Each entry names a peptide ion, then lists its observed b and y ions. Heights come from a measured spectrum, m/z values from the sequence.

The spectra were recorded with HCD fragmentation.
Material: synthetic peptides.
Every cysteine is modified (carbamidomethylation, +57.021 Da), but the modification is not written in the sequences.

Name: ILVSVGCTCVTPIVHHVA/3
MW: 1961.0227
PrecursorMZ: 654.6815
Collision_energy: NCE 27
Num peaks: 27
189.123 1 y2
227.175 82 b2
326.182 7 y3
326.244 10 b3
386.727 8 y7++
413.276 6 b4
437.251 4 y8++
463.241 15 y4
512.344 1 b5
562.310 11 y5
566.800 2 y10++
617.324 4 y11++
675.394 2 y6
697.339 7 y12++
725.850 51 y13++
772.446 59 y7
775.384 28 y14++
818.900 72 y15++
868.435 100 y16++
873.494 38 y8
924.977 13 y17++
972.562 13 y9
990.475 2 b9
1132.593 12 y10
1233.641 12 y11
1393.672 1 y12
1450.693 8 y13

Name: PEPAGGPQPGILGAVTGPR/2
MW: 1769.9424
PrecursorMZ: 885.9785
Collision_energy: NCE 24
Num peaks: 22
175.119 1 y1
227.103 7 b2
324.155 2 b3
329.193 2 y3
395.193 5 b4
452.214 3 b5
509.235 7 b6
529.309 1 y5
631.864 3 y13++
657.368 4 y7
734.347 8 b8
770.452 4 y8
772.931 100 y17++
837.452 3 y18++
1001.505 3 b11
1037.610 18 y11
1114.589 2 b12
1262.722 7 y13
1319.743 4 y14
1376.765 5 y15
1447.802 2 y16
1544.854 3 y17

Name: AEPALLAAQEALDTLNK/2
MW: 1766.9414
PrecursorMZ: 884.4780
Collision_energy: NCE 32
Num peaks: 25
147.113 6 y1
201.087 14 b2
261.156 24 y2
298.140 17 b3
369.177 24 b4
374.240 12 y3
475.287 32 y4
482.261 32 b5
590.314 29 y5
595.345 21 b6
666.382 12 b7
703.398 21 y6
737.419 5 b8
774.436 27 y7
784.438 14 y15++
865.478 8 b9
903.478 25 y8
994.520 3 b10
1031.537 24 y9
1102.574 72 y10
1173.611 100 y11
1286.695 58 y12
1399.779 18 y13
1470.816 6 y14
1567.869 8 y15

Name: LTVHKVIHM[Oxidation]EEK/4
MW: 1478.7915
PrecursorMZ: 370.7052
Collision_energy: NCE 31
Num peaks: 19
147.113 35 y1
215.139 10 b2
276.155 38 y2
339.719 2 b6++
345.150 18 y5++
389.538 100 y9+++
401.692 3 y6++
405.198 9 y3
422.561 21 y10+++
451.226 10 y7++
456.243 32 y11+++
515.273 36 y8++
552.233 24 y4
583.803 98 y9++
633.337 3 y10++
689.292 35 y5
802.376 21 y6
901.445 34 y7
1029.540 11 y8

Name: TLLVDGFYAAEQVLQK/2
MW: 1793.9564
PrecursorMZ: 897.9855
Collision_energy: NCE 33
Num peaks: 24
147.113 6 y1
215.139 100 b2
275.171 9 y2
328.223 56 b3
388.255 18 y3
427.292 6 b4
487.324 12 y4
525.285 1 y9++
542.318 3 b5
599.340 2 b6
615.382 10 y5
744.425 11 y6
746.408 2 b7
815.462 18 y7
886.499 23 y8
909.472 1 b8
1049.563 26 y9
1180.589 1 b11
1196.631 6 y10
1253.652 15 y11
1308.647 1 b12
1368.679 24 y12
1467.748 11 y13
1580.832 3 y14

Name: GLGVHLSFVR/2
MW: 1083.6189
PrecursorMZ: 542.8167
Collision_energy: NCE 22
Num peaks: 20
171.113 11 b2
175.119 19 y1
228.134 22 b3
274.187 5 y2
327.203 27 b4
379.719 84 y6++
421.256 6 y3
429.253 20 y7++
457.764 100 y8++
464.262 35 b5
508.288 43 y4
514.306 7 y9++
577.346 29 b6
621.372 47 y5
664.378 6 b7
758.431 89 y6
811.446 2 b8
857.499 2 y7
910.515 10 b9
914.521 18 y8

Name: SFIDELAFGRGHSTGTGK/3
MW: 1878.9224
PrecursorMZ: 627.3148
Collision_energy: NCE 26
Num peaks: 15
147.113 6 y1
204.134 1 y2
235.108 57 b2
348.192 6 b3
463.219 2 b4
479.247 8 y10++
550.283 6 y6
552.781 7 y11++
588.299 19 y12++
644.841 22 y13++
709.347 21 b13++
709.363 21 y14++
744.363 2 y8
766.876 97 y15++
823.418 100 y16++

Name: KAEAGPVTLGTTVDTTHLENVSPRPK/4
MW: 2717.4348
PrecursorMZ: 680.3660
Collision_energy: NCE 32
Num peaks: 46
147.113 2 y1
200.139 2 b2
244.166 3 y2
277.650 14 b6++
292.679 2 y5++
327.184 2 b7++
329.182 4 b3
377.708 23 b8++
399.235 1 y7++
400.219 4 b4
400.267 1 y3
434.250 2 b9++
457.241 34 b5
462.761 5 b10++
497.319 19 y4
513.285 2 b11++
520.298 2 y9++
531.618 1 y14+++
554.293 5 b6
565.300 1 y15+++
584.352 27 y5
588.828 10 y10++
598.983 1 y16+++
639.352 7 y11++
653.362 44 b7
683.420 6 y6
689.875 17 y12++
747.389 51 y13++
754.409 68 b8
796.923 44 y14++
797.427 45 y23+++
847.447 35 y15++
867.493 11 b9
897.971 28 y16++
924.515 11 b10
926.482 100 y17++
926.505 100 y8
983.024 14 y18++
1018.518 2 b20++
1025.563 7 b11
1033.547 6 y19++
1039.589 14 y9
1176.648 10 y10
1277.696 3 y11
1378.744 2 y12
1493.771 4 y13

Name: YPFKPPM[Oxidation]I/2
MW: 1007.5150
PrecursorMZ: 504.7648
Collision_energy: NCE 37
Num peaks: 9
132.102 13 y1
261.123 6 b2
279.137 4 y2
376.190 14 y3
423.233 14 y7++
473.243 100 y4
601.338 18 y5
748.406 19 y6
845.459 4 y7

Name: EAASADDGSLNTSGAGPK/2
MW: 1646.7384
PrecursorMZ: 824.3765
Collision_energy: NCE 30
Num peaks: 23
147.113 9 y1
201.087 49 b2
244.166 12 y2
272.124 25 b3
301.187 34 y3
359.156 23 b4
372.224 9 y4
429.246 31 y5
430.193 10 b5
516.278 25 y6
545.220 6 b6
617.325 30 y7
688.818 10 y15++
724.337 5 y16++
731.368 62 y8
844.452 46 y9
931.484 37 y10
988.506 77 y11
1103.533 51 y12
1218.560 100 y13
1289.597 58 y14
1376.629 44 y15
1447.666 13 y16

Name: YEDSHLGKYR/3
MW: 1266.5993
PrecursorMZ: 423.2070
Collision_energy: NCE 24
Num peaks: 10
175.119 8 y1
293.113 11 b2
318.695 6 y5++
338.182 5 y2
387.224 8 y6++
430.741 25 y7++
488.254 100 y8++
523.299 25 y4
552.775 91 y9++
636.383 9 y5

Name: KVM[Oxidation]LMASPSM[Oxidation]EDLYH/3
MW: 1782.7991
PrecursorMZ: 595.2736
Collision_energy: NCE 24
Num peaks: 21
156.077 34 y1
228.171 2 b2
310.169 3 b5++
319.140 6 y2
345.688 2 b6++
375.206 3 b3
389.204 8 b7++
412.168 8 y6++
432.224 5 y3
481.246 2 b9++
488.290 5 b4
504.211 100 y8++
547.251 9 y4
547.727 15 y9++
619.331 8 b5
676.294 14 y5
777.400 46 b7
823.329 14 y6
910.361 14 y7
961.485 3 b9
1007.414 12 y8

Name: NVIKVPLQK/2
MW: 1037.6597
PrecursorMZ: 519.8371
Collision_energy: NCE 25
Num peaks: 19
147.113 20 y1
214.119 82 b2
275.171 7 y2
326.213 1 b6++
327.203 25 b3
356.739 3 y6++
388.255 1 y3
413.281 47 y7++
446.784 2 b8++
455.298 3 b4
462.816 13 y8++
485.308 44 y4
554.366 19 b5
584.377 33 y5
651.419 1 b6
712.472 58 y6
764.503 12 b7
825.556 100 y7
892.561 12 b8

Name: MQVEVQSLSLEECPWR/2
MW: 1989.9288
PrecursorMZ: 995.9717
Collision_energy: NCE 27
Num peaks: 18
175.119 6 y1
260.106 75 b2
359.175 41 b3
458.251 24 y3
488.217 41 b4
587.286 21 b5
618.282 23 y4
715.344 8 b6
747.324 13 y5
876.367 34 y6
989.451 27 y7
1076.483 100 y8
1189.567 36 y9
1276.599 84 y10
1404.658 91 y11
1503.726 44 y12
1632.769 50 y13
1731.837 29 y14